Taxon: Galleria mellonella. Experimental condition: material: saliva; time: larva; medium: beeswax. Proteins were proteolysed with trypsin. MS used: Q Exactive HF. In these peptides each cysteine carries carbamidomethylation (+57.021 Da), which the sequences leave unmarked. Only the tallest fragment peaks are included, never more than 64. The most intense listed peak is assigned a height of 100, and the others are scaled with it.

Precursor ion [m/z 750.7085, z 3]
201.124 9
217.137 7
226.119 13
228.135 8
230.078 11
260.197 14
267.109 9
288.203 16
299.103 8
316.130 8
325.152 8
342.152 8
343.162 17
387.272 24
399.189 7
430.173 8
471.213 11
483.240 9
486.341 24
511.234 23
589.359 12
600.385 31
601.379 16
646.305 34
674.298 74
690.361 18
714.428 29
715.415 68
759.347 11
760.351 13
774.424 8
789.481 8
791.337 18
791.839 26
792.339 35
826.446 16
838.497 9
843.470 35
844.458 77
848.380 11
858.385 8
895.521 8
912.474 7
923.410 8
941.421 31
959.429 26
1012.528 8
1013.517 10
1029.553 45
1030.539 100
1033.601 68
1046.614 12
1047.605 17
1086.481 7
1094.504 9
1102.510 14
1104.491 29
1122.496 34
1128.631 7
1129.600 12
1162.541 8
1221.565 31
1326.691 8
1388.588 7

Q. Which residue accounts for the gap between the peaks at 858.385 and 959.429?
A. It works out to 101.044, which fits threonine (T) (residue mass 101.048).

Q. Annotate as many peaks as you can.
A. 288.203 y2, 387.272 y3, 486.341 y4, 600.385 y5, 714.428 y6, 843.470 y7, 1029.553 y8, 511.234 b4, 674.298 b5, 858.385 b7, 959.429 b8, 1122.496 b9, 1221.565 b10, 826.446 y7-17, 1012.528 y8-17, 941.421 b8-18, 471.213 b8-18^2, 1104.491 b9-18, 217.137 a2, 483.240 a4, 646.305 a5, 1094.504 a9, 430.173 internal EHY

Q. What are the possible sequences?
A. MLEHYPSTYVWENNVVIR
Certainty: 99%
Next best: nothing close

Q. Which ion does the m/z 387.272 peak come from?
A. m/z 387.272 is identified as y3, representing the last 3 residues (VIR), charge 1+.

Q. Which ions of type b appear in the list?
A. b4, b5, b7, b8, b9 and b10.